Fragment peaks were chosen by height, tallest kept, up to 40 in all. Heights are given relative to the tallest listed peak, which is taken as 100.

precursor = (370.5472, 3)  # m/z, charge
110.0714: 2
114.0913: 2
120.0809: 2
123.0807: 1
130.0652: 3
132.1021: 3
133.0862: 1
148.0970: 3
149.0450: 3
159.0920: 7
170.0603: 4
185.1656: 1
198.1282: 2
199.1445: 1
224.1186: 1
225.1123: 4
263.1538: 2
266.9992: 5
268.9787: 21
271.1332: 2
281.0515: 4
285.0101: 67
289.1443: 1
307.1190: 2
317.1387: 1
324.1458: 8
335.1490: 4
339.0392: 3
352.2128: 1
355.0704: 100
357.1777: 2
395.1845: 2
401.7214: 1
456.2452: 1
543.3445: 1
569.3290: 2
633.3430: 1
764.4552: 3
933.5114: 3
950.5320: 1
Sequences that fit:
#1 WHAGKVWLI: 90%
Mods: none
Precursor mass error: +1.4 ppm
Share of listed intensity explained: 8%
Cleavages seen: 3 of 8
Protein's organism: Homo sapiens
Precursor neutral mass: 1108.620 Da
Stretches of unproven order: W1-H2, G4-L8
Labelled peaks:
110.0714: 2 [immonium H]
114.0913: 2 [y(1)-H2O]
120.0809: 2 [n/a]
123.0807: 1 [n/a]
130.0652: 3 [n/a]
132.1021: 3 [y(1)]
133.0862: 1 [n/a]
148.0970: 3 [n/a]
149.0450: 3 [n/a]
159.0920: 7 [immonium W]
170.0603: 4 [n/a]
185.1656: 1 [n/a]
198.1282: 2 [n/a]
199.1445: 1 [n/a]
224.1186: 1 [n/a]
225.1123: 4 [n/a]
263.1538: 2 [n/a]
266.9992: 5 [n/a]
268.9787: 21 [n/a]
271.1332: 2 [n/a]
281.0515: 4 [n/a]
285.0101: 67 [n/a]
289.1443: 1 [n/a]
307.1190: 2 [n/a]
317.1387: 1 [n/a]
324.1458: 8 [b(2)]
335.1490: 4 [n/a]
339.0392: 3 [n/a]
352.2128: 1 [n/a]
355.0704: 100 [n/a]
357.1777: 2 [n/a]
395.1845: 2 [b(3)]
401.7214: 1 [n/a]
456.2452: 1 [n/a]
543.3445: 1 [n/a]
569.3290: 2 [n/a]
633.3430: 1 [n/a]
764.4552: 3 [n/a]
933.5114: 3 [n/a]
950.5320: 1 [n/a]

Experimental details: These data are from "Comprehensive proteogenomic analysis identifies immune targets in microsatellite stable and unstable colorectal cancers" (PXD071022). The sample analysed here came from Homo sapiens. Recorded for this sample: material: primary tumor tissue (colon); clinical group: colorectal adenocarcinoma; extract: HLA class I peptides (W6/32 immunoprecipitation). Measurement was carried out with no protease digestion. The mass spectrometer used for acquisition was Orbitrap Ascend.